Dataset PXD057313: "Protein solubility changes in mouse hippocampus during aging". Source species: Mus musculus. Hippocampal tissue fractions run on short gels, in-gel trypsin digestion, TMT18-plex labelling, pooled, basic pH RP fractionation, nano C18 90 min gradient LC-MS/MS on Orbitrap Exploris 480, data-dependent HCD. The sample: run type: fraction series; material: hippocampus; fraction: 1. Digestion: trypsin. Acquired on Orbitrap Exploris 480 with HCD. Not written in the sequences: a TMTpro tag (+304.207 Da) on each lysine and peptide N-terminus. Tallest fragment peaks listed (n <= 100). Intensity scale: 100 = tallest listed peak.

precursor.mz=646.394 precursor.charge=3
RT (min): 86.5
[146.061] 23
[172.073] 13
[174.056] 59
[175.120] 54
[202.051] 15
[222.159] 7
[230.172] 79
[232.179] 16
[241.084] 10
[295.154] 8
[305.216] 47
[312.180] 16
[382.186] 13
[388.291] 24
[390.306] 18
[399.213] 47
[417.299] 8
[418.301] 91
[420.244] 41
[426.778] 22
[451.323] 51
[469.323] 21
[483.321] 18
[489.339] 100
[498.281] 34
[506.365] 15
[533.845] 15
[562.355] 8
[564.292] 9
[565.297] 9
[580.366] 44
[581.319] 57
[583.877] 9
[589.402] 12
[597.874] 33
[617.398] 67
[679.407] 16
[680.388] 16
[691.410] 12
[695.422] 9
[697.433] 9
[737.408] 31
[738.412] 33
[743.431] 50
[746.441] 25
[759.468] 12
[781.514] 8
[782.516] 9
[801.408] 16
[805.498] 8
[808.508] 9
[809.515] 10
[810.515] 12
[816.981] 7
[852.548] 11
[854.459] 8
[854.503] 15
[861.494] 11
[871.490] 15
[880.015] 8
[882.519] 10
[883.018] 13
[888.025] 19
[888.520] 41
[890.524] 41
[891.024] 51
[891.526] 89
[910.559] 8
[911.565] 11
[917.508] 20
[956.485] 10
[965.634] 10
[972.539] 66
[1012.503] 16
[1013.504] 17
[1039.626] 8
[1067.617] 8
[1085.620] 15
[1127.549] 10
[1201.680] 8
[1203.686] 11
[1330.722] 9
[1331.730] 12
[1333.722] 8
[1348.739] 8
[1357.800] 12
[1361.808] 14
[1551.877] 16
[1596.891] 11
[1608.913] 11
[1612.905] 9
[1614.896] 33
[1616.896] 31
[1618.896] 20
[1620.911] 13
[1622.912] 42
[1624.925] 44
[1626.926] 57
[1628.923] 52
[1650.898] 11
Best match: DKITQYEK
P(correct): 99%
Modifications: only the fixed ones
Formula: C69[13C]21H148N14[15N]6O25
Theoretical neutral mass: 1936.1451 Da
Cleavages seen: 7 of 7
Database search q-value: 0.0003
Neutral mass: 1936.160 Da
Residues whose order the peaks leave open: none
What each peak is: 305.216 whole tag; 420.244 b1; 426.778 b2²⁺; 451.323 y1; 483.321 b3²⁺; 533.845 b4²⁺; 562.355 y2-H2O; 580.366 y2; 597.874 b5²⁺; 679.407 b6²⁺; 743.431 y3; 759.468 y7²⁺; 852.548 b2; 854.459 y4-NH3; 871.490 y4; 965.634 b3; 972.539 y5; 1067.617 y6-H2O; 1085.620 y6; 1357.800 b6